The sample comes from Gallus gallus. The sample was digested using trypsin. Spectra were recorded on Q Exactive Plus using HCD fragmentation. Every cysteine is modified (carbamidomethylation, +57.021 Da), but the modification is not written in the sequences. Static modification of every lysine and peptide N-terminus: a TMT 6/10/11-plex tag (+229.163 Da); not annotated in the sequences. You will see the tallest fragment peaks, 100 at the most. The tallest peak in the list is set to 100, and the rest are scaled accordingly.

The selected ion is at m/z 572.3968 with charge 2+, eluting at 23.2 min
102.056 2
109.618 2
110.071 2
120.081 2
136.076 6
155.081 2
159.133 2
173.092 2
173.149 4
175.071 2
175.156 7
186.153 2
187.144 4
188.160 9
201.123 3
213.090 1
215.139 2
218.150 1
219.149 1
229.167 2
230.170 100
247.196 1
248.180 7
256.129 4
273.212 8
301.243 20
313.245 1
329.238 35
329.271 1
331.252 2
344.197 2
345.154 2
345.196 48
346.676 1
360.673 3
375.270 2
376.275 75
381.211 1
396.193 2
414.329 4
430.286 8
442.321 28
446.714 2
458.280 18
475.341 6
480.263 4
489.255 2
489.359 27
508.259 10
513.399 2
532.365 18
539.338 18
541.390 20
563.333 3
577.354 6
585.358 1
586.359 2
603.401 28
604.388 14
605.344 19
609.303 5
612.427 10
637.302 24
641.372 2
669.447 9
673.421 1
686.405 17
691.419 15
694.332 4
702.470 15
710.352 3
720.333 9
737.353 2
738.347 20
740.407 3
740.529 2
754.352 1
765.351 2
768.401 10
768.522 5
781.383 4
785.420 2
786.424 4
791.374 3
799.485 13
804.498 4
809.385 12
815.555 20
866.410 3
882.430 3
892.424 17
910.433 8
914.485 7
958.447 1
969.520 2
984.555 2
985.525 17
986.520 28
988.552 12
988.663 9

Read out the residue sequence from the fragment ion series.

The precursor ion at m/z 572.3968 carries charge 2+, so its neutral mass is 1142.779 Da.

From a start of water plus a proton (19.018), the y ions read from the C-terminal end:
y1 376.275: +357.257 = K(+229.16)
y2 475.341: +99.066 = V
y3 532.365: +57.024 = G
y4 603.401: +71.036 = A
y5 702.470: +99.069 = V
y6 815.555: +113.085 = L/I
Whole peptide (MH+) minus the last y ion: 328.23 = V with the terminal +229.16

From the N-terminus, the b series, with one proton (1.007) as its origin:
b1 329.238: +328.231 = V with the terminal +229.16
b2 442.321: +113.083 = L/I
b3 541.390: +99.069 = V
b4 612.427: +71.037 = A
b5 669.447: +57.020 = G
b6 768.522: +99.075 = V
How far from the last b ion to MH+ minus water? 357.25 = K(+229.16)

The spectrum matches VLVAGVK, whose calculated mass is 1142.779 Da. Telling L from I takes more than these masses.

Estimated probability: 0.99
Peak annotations:
230.170 → whole tag
376.275 → y_1
329.238 → b_1
442.321 → b_2
603.401 → y_4
815.555 → y_6
301.243 → a_1
541.390 → b_3
532.365 → y_3
702.470 → y_5
612.427 → b_4
669.447 → b_5
475.341 → y_2
768.522 → b_6
414.329 → a_2
513.399 → a_3